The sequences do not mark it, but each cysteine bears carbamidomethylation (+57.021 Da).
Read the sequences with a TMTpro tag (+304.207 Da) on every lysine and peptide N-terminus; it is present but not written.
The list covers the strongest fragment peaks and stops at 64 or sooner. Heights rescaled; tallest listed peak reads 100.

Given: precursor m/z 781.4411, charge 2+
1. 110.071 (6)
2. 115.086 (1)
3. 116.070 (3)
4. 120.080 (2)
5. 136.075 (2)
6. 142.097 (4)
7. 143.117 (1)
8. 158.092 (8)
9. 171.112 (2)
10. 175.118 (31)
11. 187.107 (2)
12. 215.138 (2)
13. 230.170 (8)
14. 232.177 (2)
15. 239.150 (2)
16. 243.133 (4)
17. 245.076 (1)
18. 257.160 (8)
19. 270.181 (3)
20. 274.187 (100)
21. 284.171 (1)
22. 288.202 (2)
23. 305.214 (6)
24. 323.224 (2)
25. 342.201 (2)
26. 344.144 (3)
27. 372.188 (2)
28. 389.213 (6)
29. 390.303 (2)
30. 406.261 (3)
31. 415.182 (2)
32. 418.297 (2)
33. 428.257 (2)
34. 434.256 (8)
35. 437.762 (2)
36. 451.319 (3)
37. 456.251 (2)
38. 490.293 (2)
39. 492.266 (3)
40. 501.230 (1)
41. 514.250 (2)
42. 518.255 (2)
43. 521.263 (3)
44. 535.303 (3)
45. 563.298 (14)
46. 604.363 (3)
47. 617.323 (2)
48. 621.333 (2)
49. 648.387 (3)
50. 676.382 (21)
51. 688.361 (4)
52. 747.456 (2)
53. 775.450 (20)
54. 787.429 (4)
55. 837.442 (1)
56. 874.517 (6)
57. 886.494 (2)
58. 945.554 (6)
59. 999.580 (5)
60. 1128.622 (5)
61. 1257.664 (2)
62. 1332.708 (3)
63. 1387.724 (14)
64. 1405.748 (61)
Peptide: EELVVAVEDVR
How sure: 99%
PTMs: only the fixed ones | Formula: C62[13C]7H117N15[15N]2O23 | Share of listed intensity explained: 67% | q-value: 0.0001 | From protein: Catenin alpha-1 (Ctnna1, P26231) | Precursor neutral mass: 1560.868 Da | Residues the ladder does not order: none
Annotated peaks:
1. 110.071 (6) = unknown
2. 115.086 (1) = unknown
3. 116.070 (3) = unknown
4. 120.080 (2) = unknown
5. 136.075 (2) = unknown
6. 142.097 (4) = unknown
7. 143.117 (1) = internal VA-CO
8. 158.092 (8) = y(1)-NH3
9. 171.112 (2) = internal VA
10. 175.118 (31) = y(1)
11. 187.107 (2) = unknown
12. 215.138 (2) = internal EL-CO
13. 230.170 (8) = unknown
14. 232.177 (2) = unknown
15. 239.150 (2) = unknown
16. 243.133 (4) = internal EL
17. 245.076 (1) = internal ED
18. 257.160 (8) = y(2)-NH3
19. 270.181 (3) = internal VVA
20. 274.187 (100) = y(2)
21. 284.171 (1) = unknown
22. 288.202 (2) = unknown
23. 305.214 (6) = whole tag
24. 323.224 (2) = unknown
25. 342.201 (2) = internal ELV
26. 344.144 (3) = internal VED
27. 372.188 (2) = y(3)-NH3
28. 389.213 (6) = y(3)
29. 390.303 (2) = unknown
30. 406.261 (3) = a(1)
31. 415.182 (2) = internal AVED
32. 418.297 (2) = unknown
33. 428.257 (2) = unknown
34. 434.256 (8) = b(1)
35. 437.762 (2) = unknown
36. 451.319 (3) = unknown
37. 456.251 (2) = unknown
38. 490.293 (2) = unknown
39. 492.266 (3) = unknown
40. 501.230 (1) = y(4)-NH3
41. 514.250 (2) = unknown
42. 518.255 (2) = y(4)
43. 521.263 (3) = unknown
44. 535.303 (3) = a(2)
45. 563.298 (14) = b(2)
46. 604.363 (3) = unknown
47. 617.323 (2) = y(5)
48. 621.333 (2) = unknown
49. 648.387 (3) = a(3)
50. 676.382 (21) = b(3)
51. 688.361 (4) = y(6)
52. 747.456 (2) = a(4)
53. 775.450 (20) = b(4)
54. 787.429 (4) = y(7)
55. 837.442 (1) = unknown
56. 874.517 (6) = b(5)
57. 886.494 (2) = y(8)
58. 945.554 (6) = b(6)
59. 999.580 (5) = y(9)
60. 1128.622 (5) = y(10)
61. 1257.664 (2) = unknown
62. 1332.708 (3) = unknown
63. 1387.724 (14) = unknown
64. 1405.748 (61) = unknown

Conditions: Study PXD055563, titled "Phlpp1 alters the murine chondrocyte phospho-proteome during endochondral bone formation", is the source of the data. Species of origin: Mus musculus. Conditions of this sample: material: chondrocytes; extract: total protein (unenriched); fraction: 12. Digestion of the proteins employed trypsin. Mass spectrometer used: Orbitrap Fusion Lumos.